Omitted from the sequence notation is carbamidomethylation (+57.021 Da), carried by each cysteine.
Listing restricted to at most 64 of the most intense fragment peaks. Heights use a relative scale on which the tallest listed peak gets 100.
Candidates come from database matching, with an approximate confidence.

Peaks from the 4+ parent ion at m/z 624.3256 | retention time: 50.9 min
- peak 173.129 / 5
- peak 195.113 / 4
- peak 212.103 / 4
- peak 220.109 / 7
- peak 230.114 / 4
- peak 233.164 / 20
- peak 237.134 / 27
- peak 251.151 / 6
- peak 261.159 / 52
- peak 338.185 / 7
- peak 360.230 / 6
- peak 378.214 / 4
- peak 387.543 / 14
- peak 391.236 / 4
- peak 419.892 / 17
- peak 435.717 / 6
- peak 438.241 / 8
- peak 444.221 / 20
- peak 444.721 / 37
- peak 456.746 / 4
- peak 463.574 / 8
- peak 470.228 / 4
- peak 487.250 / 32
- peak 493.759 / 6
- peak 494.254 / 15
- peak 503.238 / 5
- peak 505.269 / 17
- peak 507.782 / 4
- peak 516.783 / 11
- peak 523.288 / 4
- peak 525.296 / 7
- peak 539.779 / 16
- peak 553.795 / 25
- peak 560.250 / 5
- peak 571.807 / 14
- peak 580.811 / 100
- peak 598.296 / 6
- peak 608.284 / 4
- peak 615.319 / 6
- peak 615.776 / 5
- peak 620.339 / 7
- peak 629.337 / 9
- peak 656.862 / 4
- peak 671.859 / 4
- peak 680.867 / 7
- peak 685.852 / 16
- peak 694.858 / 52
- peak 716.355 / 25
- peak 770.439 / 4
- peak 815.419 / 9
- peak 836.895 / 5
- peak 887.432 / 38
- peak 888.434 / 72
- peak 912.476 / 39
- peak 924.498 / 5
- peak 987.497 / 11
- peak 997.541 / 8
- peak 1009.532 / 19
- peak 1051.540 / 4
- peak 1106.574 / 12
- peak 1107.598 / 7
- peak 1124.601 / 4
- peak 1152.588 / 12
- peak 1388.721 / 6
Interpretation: VHTVVDRPQQPMPPPVTQPENK (confident, 99%)
Formula: C109H176N32O33S; Precursor error: -2.6 ppm; Share of listed intensity explained: 59%; Bond coverage: 12 of 21; Neutral mass: 2493.273 Da; Residues whose order the peaks leave open: V1-H2, V4-Q9, T17-Q18, P19-E20, N21-K22
Fragment annotation: 580.811 (b10²⁺), 261.159 (y2), 694.858 (b12²⁺), 912.476 (y8), 487.250 (y4), 237.134 (b2), 553.795 (y10²⁺), 716.355 (y6), 1009.532 (y9), 419.892 (b11³⁺), 505.269 (y9²⁺), 685.852 (b12-H2O²⁺), 387.543 (b10³⁺), 571.807 (b10-H2O²⁺), 1106.574 (y10), 516.783 (b9²⁺), 629.337 (b11²⁺), 815.419 (y7), 463.574 (b12³⁺), 338.185 (b3), 620.339 (b11-H2O²⁺), 1388.721 (b12), 470.228 (y4-NH3), 456.746 (y8²⁺), 391.236 (PPPV internal), 230.114 (TQ internal), 523.288 (PPVTQ internal), 507.782 (b9-H2O²⁺), 212.103 (TQ-H2O internal), 195.113 (PP internal)

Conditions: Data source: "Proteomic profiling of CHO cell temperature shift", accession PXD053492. Sample: Cricetulus griseus. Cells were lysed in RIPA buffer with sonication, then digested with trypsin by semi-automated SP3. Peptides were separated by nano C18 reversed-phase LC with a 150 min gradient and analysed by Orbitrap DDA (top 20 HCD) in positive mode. The enzyme used for digestion was trypsin. Fragmentation: HCD; instrument: Orbitrap Eclipse.